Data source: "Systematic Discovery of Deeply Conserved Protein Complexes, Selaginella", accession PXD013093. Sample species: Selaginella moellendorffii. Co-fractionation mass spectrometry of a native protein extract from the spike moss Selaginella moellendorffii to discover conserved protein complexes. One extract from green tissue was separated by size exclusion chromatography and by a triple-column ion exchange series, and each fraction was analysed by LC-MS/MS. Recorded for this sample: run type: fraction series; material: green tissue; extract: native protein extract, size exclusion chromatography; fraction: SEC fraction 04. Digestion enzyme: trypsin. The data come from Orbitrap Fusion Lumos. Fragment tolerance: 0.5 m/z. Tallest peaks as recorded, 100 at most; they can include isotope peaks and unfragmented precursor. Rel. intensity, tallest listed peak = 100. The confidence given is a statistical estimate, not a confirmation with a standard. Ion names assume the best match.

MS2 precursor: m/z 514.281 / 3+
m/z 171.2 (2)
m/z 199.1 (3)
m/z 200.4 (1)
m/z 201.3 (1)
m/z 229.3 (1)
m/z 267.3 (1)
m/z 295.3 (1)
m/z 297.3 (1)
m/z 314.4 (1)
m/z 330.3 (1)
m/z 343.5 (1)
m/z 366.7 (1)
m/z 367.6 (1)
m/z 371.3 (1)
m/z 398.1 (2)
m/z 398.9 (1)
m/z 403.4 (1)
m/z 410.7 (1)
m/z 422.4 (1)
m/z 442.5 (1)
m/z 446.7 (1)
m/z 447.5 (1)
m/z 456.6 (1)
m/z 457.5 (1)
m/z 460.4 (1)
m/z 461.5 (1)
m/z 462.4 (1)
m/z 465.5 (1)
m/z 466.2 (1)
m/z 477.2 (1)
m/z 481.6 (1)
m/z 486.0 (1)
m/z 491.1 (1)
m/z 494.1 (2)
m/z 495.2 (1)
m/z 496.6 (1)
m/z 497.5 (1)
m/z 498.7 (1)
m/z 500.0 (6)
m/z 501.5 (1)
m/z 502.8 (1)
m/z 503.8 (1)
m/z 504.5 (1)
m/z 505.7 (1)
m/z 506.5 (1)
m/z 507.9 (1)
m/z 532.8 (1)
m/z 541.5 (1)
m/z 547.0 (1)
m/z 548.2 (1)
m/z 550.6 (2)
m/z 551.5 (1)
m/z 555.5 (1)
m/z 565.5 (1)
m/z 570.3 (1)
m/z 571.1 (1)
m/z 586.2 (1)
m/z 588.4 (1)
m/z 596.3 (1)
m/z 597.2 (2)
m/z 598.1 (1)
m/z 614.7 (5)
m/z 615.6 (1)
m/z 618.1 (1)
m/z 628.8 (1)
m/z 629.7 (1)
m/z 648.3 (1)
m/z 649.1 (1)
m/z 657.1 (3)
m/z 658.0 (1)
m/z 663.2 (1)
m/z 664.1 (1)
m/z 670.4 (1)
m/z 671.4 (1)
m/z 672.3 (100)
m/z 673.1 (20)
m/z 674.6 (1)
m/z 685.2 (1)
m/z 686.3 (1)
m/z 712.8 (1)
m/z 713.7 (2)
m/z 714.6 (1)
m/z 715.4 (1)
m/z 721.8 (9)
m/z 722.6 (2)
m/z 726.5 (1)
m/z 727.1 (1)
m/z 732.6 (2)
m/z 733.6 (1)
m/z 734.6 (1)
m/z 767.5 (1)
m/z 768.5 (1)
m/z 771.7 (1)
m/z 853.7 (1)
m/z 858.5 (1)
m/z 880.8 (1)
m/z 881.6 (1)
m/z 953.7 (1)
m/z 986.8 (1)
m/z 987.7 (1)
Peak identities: 614.7 y12++; 672.3 y13++; 721.8 y14++; 199.1 b2+
Best hit: VVDGAIGAHWLGAFK [90%]
Mods: none
Molecular formula: C73H109N19O18
Theoretical neutral mass: 1539.8198 Da
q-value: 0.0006
Protein match: Acetyltransferase component of pyruvate dehydrogenase complex (SELMODRAFT_121442, D8RIN1)
Location: 421-435
Residues whose order the peaks leave open: G4-K15